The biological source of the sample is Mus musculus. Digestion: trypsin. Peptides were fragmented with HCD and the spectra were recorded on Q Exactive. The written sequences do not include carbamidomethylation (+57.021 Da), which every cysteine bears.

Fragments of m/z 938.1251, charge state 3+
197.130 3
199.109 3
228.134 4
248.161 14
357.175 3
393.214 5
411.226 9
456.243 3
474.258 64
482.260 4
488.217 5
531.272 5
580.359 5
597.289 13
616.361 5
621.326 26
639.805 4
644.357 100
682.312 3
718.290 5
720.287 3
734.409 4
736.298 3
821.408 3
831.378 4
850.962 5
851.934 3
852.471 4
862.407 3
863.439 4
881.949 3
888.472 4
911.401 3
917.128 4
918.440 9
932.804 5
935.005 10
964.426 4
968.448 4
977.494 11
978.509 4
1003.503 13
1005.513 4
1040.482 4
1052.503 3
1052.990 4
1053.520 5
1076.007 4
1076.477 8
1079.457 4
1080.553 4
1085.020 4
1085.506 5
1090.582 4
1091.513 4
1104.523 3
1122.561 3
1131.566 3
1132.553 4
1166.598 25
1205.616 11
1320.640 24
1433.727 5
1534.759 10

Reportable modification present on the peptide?
Yes, this peptide has oxidation on M1 and oxidation on M10.

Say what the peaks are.
internal-NI = 228.134, y2 = 248.161, internal-LNE = 357.175, y4-H2O = 456.243, y4 = 474.258, internal-PFDQ = 488.217, b4 = 531.272, b5-CH4SO = 580.359, a5 = 616.361, y5 = 621.326, b10++ = 639.805, b5 = 644.357, y6 = 734.409, internal-PFDQM(+15.99)T = 736.298, b7 = 888.472, b15++ = 918.440, y8 = 977.494, b8 = 1003.503, y18-H2O++ = 1076.007, y18++ = 1085.020, y9 = 1090.582, b9 = 1131.566, y19-H2O++ = 1132.553, y10 = 1205.616, y11 = 1320.640, y12 = 1433.727, y13 = 1534.759

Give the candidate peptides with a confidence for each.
{"M(+15.99)RNIIPFDQM(+15.99)TIDDLNEIFPETK": "99%"}

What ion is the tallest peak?
The ion observed at m/z 644.357 is b5. It represents the first 5 residues (MRNII), charge 1+.